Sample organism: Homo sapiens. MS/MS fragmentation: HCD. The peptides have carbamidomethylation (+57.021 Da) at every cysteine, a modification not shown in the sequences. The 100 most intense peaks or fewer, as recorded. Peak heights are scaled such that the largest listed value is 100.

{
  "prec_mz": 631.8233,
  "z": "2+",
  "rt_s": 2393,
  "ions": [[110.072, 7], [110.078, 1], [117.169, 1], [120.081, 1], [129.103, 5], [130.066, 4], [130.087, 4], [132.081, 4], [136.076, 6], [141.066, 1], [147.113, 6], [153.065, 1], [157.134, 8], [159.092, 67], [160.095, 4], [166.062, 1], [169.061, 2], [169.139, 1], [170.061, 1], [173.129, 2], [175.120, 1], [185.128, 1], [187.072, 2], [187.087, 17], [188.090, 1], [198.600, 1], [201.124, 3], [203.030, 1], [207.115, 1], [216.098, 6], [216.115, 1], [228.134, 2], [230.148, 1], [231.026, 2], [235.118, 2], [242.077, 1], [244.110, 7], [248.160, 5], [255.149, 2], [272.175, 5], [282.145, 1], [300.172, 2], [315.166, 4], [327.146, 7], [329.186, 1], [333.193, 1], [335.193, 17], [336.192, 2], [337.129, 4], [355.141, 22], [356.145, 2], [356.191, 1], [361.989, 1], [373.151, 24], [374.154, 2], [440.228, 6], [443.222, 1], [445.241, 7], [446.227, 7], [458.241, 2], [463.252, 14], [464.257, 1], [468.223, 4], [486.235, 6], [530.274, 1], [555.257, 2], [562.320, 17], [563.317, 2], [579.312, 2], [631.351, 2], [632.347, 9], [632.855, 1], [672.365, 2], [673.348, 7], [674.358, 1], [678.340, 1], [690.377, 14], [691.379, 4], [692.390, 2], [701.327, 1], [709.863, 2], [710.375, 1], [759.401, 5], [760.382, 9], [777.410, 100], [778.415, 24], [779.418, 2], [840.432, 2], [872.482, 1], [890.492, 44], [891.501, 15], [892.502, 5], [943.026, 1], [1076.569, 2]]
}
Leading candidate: EGWLSQVQSTK, high, 99%
Modified residues: none
Calculated mass: 1261.6303 Da
Precursor error: +1.4 ppm
Bonds covered: 9 of 10
Protein's organism: Homo sapiens
Order taken from the database: E1-G2
Identified fragments: y7 (777.410) | imm. W (159.092) | y8 (890.492) | y7 M+1 (778.415) | b3 (373.151) | b3-18 (355.141) | y5 (562.320) | y3 (335.193) | y8 M+1 (891.501) | y4 (463.252) | y6 (690.377) | y7-17 (760.382) | internal-GW (244.110) | y6-17 (673.348) | y4-17 (446.227) | y4-18 (445.241) | internal-SQ (216.098) | b4 (486.235) | y1 (147.113) | y7-18 (759.401) | internal-WL-28 (272.175) | y1-18 (129.103) | y8 M+2 (892.502) | y2 (248.160) | internal-SQV (315.166) | y1-17 (130.087) | imm. W M+1 (160.095) | b4-18 (468.223) | y6 M+1 (691.379) | internal-LS (201.124) | a4 (458.241) | internal-QV (228.134) | b2 (187.072) | b2-18 (169.061) | y6-18 (672.365) | b5-18 (555.257) | y9 (1076.569) | y7 M+2 (779.418) | b3 M+1 (374.154) | internal-LS-28 (173.129) | internal-WL (300.172) | b3-18 M+1 (356.145) | y4 M+1 (464.257) | y8-18 (872.482) | y9-17^2 (530.274) | b6 (701.327) | internal-SQVQ (443.222) | internal-QVQ (356.191) | internal-GW-28 (216.115) | y2-18 (230.148)